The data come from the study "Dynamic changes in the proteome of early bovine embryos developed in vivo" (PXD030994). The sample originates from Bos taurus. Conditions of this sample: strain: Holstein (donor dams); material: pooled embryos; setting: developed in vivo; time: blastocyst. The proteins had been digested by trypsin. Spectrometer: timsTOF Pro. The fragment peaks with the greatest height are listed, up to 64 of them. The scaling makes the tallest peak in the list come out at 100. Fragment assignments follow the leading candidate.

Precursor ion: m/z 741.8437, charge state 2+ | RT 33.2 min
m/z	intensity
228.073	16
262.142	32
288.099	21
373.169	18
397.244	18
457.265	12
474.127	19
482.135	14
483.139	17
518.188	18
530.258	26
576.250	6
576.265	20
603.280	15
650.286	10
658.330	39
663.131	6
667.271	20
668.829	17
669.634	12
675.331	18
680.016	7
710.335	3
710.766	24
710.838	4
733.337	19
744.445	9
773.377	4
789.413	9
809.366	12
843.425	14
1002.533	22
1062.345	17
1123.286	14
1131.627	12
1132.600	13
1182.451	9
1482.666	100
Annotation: [(262.142, "y2 +DK"), (576.265, "y5 +ANE"), (675.331, "y6 +V"), (1002.533, "y9 +TLL"), (373.169, "y3-H2O"), (288.099, "b3-CH4SO"), (518.188, "b5-CH4SO"), (843.425, "b8-CH4SO"), (733.337, "p-NH3++")]
Putative peptide: M[+15.9949]GM[+15.9949]ETLLVANEDK [90%]
Matched intensity: 27%; Cleavages seen: 4 of 12; Protein: PPFIA binding protein 2 (PPFIBP2, F1N311); Residues: 283-295; Order not shown by the fragments: M1-E4, T5-L7, A9-E11, D12-K13